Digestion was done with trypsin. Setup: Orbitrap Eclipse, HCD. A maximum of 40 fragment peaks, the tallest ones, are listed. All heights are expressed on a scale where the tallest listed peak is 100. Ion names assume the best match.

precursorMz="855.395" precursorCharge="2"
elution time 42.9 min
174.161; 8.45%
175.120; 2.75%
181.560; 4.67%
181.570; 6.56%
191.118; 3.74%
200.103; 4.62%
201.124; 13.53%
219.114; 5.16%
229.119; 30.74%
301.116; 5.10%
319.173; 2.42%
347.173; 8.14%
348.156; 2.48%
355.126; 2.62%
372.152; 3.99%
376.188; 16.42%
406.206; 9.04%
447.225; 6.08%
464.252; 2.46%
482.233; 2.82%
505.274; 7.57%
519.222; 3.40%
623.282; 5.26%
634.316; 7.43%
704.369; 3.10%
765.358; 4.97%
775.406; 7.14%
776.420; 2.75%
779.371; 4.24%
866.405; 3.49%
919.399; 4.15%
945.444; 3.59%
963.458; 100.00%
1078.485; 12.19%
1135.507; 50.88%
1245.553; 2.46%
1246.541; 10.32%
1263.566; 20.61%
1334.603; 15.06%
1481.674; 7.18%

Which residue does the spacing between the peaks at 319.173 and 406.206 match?
The step is 87.033; serine (S) has residue mass 87.032 and matches it.

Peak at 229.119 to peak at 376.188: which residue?
The observed gap, 147.069, agrees with the residue mass of phenylalanine (F), 147.068.

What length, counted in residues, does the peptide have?
Residues: 16.

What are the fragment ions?
175.120 (y1 +R); 319.173 (y3 +GS); 406.206 (y4 +S); 505.274 (y5 +V); 634.316 (y6 +E); 765.358 (y7 +M); 866.405 (y8 +T); 963.458 (y9 +P); 482.233 (y9 2+); 1078.485 (y10 +D); 1135.507 (y11 +G); 1263.566 (y12 +Q); 1334.603 (y13 +A); 1481.674 (y14 +F); 229.119 (b2 +VE); 376.188 (b3 +F); 447.225 (b4 +A); 1245.553 (y12-H2O); 1246.541 (y12-NH3); 623.282 (y12-H2O 2+); 201.124 (a2); 191.118 (FA-CO internal); 200.103 (AQ internal); 219.114 (FA internal); 301.116 (QGD internal); 347.173 (FAQ internal); 348.156 (EFA internal); 372.152 (AQGD internal)

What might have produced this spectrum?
{"VEFAQGDPTMEVSGSR": "99%"}

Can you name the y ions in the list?
y1, y3, y4, y5, y6, y7, y8, y9, y10, y11, y12, y13 and y14.

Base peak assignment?
The annotation at m/z 963.458 is y9, which stands for the last 9 residues (PTMEVSGSR), charge 1+.

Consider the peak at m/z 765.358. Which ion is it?
m/z 765.358 is assigned as y7, that is, the last 7 residues (MEVSGSR), charge 1+.

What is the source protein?
Biotin--protein ligase (BPL1, P48445), residues 99 to 114.